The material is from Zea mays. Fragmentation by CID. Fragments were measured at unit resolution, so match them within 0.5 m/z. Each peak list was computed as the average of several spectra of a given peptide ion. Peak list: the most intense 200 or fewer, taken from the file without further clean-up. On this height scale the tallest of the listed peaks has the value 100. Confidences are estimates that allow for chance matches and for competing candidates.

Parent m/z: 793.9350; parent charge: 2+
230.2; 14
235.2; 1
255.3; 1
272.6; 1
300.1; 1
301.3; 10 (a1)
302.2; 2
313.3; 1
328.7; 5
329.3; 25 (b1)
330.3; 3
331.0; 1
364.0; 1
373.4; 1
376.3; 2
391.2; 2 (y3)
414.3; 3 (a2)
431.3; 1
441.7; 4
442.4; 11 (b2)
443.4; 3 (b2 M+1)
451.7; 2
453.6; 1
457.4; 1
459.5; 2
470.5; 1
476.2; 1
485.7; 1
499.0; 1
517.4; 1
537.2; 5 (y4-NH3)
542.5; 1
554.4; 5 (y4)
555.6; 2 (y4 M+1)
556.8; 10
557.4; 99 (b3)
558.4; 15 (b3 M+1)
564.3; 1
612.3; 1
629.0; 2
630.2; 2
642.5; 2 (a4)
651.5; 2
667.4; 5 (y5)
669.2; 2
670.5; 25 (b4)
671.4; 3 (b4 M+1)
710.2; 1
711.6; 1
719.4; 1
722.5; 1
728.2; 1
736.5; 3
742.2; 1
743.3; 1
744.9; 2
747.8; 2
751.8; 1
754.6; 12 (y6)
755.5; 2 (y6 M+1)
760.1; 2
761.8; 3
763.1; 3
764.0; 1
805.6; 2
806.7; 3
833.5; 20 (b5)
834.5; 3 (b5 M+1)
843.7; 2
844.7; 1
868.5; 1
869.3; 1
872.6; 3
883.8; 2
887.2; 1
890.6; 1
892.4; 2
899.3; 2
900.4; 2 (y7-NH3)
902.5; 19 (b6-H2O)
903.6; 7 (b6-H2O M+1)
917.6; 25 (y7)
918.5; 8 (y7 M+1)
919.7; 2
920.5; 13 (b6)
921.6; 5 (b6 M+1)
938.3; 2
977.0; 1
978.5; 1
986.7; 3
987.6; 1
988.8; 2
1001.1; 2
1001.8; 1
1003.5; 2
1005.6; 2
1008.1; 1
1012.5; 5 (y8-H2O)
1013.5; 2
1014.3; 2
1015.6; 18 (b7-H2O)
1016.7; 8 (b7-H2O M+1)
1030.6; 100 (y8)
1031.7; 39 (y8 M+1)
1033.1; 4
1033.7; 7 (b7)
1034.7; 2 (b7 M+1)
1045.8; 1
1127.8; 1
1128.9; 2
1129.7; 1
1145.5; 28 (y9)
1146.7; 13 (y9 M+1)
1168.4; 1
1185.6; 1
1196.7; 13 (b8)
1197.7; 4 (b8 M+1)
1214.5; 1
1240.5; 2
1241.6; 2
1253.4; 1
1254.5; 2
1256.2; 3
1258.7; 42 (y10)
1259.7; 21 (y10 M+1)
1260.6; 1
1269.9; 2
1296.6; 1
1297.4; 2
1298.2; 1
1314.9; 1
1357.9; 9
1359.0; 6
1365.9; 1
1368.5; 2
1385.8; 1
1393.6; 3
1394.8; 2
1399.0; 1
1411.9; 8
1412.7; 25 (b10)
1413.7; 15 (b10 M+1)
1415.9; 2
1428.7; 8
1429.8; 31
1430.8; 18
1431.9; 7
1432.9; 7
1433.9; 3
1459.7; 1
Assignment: (+229.16)-VIDIYSLYTDR, 0.99
Modified residues: a TMT 6/10/11-plex tag on the N-terminus; Calculated mass: 1585.8555 Da; Bonds covered: 9 of 10; Order not fixed by the main ion series: T9-D10